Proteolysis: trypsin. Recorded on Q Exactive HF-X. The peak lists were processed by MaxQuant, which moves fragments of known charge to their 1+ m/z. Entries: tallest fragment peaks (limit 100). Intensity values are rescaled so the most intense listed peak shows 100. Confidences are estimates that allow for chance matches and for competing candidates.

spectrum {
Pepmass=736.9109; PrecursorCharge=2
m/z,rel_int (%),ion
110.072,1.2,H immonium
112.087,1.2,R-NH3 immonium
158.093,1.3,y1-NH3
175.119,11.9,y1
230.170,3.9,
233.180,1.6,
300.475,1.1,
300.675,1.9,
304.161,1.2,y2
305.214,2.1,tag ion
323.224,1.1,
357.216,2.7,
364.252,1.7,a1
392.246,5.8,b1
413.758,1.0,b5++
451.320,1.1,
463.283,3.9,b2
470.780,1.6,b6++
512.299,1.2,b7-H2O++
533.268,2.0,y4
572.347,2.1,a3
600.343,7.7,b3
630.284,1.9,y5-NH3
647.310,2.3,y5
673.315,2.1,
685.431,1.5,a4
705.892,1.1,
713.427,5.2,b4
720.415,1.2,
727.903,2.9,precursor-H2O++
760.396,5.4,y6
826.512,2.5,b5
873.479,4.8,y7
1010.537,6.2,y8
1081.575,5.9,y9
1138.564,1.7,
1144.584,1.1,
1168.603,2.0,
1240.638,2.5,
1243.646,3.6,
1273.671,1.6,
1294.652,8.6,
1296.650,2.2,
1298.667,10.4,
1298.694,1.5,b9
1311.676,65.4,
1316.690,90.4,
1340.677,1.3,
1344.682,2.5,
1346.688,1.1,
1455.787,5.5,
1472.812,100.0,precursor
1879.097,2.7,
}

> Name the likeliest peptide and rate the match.
- (+304.21)-SAHILNTQER (very high)